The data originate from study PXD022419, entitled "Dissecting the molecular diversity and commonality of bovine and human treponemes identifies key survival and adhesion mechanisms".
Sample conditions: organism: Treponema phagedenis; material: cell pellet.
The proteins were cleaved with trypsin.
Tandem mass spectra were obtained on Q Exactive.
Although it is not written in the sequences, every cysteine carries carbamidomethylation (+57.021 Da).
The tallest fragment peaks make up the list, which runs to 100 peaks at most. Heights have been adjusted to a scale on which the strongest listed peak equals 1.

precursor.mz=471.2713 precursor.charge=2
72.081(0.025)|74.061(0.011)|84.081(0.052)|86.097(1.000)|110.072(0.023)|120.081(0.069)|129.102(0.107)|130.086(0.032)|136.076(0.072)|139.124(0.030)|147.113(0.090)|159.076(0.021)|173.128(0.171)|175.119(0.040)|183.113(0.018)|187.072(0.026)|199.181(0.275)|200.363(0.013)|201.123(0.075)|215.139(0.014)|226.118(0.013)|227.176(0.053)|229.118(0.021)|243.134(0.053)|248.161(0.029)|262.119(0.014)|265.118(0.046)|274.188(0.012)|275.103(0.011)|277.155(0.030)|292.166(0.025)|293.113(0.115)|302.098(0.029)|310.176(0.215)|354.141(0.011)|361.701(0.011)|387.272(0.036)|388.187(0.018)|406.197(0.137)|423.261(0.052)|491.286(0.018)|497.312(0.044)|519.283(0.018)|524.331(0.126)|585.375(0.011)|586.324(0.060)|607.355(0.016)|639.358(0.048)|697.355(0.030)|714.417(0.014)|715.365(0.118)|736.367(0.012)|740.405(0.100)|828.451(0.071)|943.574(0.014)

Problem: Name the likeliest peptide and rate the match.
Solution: LLEYIYK 99%

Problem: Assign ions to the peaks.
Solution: 84.08 immonium K-NH3, 86.10 immonium L/I, 129.10 y1-H2O, 130.09 y1-NH3, 136.08 immonium Y, 147.11 y1, 199.18 a2, 215.14 int LE-CO, 227.18 b2, 243.13 int LE, 265.12 int EY-CO, 275.10 int EY-H2O, 277.16 int YI, 292.17 y2-H2O, 293.11 int EY, 310.18 y2, 388.19 int LEY-H2O, 406.20 int LEY, 423.26 y3, 491.29 a4, 519.28 b4, 586.32 y4, 697.36 y5-H2O, 715.37 y5, 828.45 y6

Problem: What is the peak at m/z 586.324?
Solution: m/z 586.324 is identified as y4, representing the last 4 residues (YIYK), charge 1+.

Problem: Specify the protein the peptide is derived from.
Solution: Pyruvate:ferredoxin (Flavodoxin) oxidoreductase (nifJ, A0AAE6IUL6, Treponema phagedenis), residues 974 to 980.

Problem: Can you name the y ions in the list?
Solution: y1, y2, y3, y4, y5 and y6.